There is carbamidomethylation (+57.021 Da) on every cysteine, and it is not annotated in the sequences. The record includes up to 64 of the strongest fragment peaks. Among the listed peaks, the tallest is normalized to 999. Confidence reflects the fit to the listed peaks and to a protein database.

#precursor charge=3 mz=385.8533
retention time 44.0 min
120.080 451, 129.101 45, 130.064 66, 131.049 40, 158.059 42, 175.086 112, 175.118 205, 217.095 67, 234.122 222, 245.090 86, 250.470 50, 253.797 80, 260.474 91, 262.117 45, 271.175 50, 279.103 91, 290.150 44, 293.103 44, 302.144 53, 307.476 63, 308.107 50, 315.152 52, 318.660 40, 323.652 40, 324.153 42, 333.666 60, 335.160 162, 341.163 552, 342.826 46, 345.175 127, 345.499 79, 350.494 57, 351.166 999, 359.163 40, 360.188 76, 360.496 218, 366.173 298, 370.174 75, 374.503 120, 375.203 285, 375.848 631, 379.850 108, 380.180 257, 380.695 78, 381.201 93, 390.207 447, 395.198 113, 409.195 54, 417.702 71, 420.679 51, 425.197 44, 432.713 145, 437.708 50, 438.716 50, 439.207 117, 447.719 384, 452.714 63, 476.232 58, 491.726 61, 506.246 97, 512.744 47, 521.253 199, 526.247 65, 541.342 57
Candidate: FNIDYQEAR 70%
Peak annotations: {"y1+": 175.118, "y5++": 333.666, "y7++": 447.719, "b2+": 262.117, "b3+": 375.203, "y7-H2O++": 438.716, "y7-NH3++": 439.207, "b2-NH3+": 245.090, "a2+": 234.122, "p-H2O+++": 379.850, "p-NH3+++": 380.180, "imm(F)": 120.080}

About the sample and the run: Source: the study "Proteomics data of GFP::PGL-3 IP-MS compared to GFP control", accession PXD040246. The origin of the sample is Caenorhabditis elegans. The sample: material: embryos; treatment: heat stress (26 °C); extract: GFP-Trap immunoprecipitation. Proteins were subjected to digestion with trypsin. Fragmentation by HCD; spectra measured on Orbitrap Exploris 480.